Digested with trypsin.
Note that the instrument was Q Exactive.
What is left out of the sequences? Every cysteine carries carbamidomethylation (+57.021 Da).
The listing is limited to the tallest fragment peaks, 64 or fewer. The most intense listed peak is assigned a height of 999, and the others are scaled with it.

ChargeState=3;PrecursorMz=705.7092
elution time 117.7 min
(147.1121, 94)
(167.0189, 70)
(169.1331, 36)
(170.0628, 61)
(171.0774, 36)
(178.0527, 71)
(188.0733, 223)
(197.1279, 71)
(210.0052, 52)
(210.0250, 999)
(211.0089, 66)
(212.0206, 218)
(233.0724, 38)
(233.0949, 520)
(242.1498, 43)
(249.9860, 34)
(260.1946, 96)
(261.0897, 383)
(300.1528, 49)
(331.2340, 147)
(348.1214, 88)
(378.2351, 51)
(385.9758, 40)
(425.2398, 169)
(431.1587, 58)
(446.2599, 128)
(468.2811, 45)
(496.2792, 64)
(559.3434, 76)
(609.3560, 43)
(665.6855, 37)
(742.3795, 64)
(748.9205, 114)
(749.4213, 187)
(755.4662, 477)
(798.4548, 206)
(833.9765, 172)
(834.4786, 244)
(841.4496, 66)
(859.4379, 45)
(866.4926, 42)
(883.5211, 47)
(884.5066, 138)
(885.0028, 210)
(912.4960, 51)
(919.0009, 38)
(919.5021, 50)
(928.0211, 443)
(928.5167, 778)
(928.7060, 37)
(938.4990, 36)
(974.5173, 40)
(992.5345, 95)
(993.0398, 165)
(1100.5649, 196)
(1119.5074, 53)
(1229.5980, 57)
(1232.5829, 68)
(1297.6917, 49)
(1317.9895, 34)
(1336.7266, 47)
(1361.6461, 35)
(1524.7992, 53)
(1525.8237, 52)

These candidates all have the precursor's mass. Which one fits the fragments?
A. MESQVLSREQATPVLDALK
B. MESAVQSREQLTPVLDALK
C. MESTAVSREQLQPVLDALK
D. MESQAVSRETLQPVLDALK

Option: C; peptide: MESTAVSREQLQPVLDALK.

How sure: almost certain, 99%
Fragment ions: 147.1121 y1 | 260.1946 y2 | 331.2340 y3 | 446.2599 y4 | 559.3434 y5 | 755.4662 y7 | 378.2351 y7^2 | 883.5211 y8 | 748.9205 y13^2 | 798.4548 y14^2 | 833.9765 y15^2 | 884.5066 y16^2 | 928.0211 y17^2 | 992.5345 y18^2 | 261.0897 b2 | 348.1214 b3 | 1119.5074 b10 | 1232.5829 b11 | 866.4926 y8-NH3 | 919.0009 y17-H2O^2 | 919.5021 y17-NH3^2 | 431.1587 b4-H2O | 233.0949 a2 | 169.1331 PV-CO internal | 197.1279 PV internal | 242.1498 QL internal | 300.1528 LDA internal | 425.2398 PVLD internal | 609.3560 PVLDAL internal | 749.4213 y13^2+i | 834.4786 y15^2+i | 885.0028 y16^2+i | 928.5167 y17^2+i | 993.0398 y18^2+i